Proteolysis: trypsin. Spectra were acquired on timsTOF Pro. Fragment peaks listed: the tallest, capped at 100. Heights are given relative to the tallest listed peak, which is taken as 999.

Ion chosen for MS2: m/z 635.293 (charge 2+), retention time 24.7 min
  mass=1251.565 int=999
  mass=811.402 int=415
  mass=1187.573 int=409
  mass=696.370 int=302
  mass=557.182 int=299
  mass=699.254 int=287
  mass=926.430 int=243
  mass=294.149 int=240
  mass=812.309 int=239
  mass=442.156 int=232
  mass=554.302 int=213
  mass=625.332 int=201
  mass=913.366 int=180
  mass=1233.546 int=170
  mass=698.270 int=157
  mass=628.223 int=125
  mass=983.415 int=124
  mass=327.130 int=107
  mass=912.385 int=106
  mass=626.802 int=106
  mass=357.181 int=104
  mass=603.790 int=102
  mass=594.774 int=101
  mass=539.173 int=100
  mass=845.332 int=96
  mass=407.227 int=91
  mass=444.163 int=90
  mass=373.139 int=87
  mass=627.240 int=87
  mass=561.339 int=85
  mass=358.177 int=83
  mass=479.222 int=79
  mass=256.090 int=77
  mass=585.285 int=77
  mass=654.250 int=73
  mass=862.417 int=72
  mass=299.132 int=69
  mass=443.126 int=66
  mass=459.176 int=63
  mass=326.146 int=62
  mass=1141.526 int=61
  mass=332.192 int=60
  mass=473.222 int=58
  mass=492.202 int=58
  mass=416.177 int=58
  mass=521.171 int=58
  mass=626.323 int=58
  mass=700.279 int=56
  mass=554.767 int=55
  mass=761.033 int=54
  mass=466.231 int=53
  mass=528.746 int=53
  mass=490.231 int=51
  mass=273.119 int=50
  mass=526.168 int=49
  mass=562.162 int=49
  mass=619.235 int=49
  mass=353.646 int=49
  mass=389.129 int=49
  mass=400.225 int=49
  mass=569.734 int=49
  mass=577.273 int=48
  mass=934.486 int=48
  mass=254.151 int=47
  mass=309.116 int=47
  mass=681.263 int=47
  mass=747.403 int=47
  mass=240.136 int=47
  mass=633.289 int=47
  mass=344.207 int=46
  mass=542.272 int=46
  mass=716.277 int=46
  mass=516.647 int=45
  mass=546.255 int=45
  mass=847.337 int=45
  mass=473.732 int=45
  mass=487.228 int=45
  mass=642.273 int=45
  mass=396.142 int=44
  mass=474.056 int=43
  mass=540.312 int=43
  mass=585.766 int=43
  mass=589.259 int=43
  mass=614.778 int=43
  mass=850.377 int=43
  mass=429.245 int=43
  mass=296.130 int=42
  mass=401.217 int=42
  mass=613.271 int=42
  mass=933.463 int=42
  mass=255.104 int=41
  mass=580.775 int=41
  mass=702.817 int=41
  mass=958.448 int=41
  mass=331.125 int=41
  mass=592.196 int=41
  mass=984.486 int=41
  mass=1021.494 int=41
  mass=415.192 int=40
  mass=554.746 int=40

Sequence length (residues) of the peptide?
It has 12 residues.

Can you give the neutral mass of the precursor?
Multiplying (m/z − 1.00728) by 2 gives a neutral mass of 1268.571 Da.

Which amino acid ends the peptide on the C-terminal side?
Lysine, K.

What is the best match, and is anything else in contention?
1. QGSADDAAFIM(ox)K (confident)

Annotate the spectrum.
[(811.40, "y7"), (696.37, "y6"), (557.18, "b6-NH3"), (699.25, "b8-NH3"), (926.43, "y8"), (294.15, "y2"), (442.16, "b5-NH3"), (554.30, "y4"), (625.33, "y5"), (698.27, "b8-H2O"), (628.22, "b7-NH3"), (327.13, "b4-NH3"), (845.33, "b9-H2O"), (407.23, "y3"), (627.24, "b7-H2O"), (561.34, "y5-CH4SO"), (256.09, "b3-NH3"), (459.18, "b5"), (326.15, "b4-H2O"), (1141.53, "y11"), (490.23, "y9-H2O++"), (273.12, "b3"), (389.13, "internal-SADD"), (747.40, "y7-CH4SO"), (716.28, "b8"), (933.46, "y9-CH4SO"), (255.10, "b3-H2O"), (331.13, "internal-GSAD")]

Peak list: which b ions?
b3, b5 and b8.

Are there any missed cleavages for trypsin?
Missed cleavages: none.

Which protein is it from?
NAD(P) transhydrogenase subunit beta (CCNA_03412, A0A0H3CEU9), residues 303 to 314.

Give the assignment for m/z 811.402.
The ion at m/z 811.402 is y7, corresponding to the last 7 residues (DAAFIMK), charge 1+.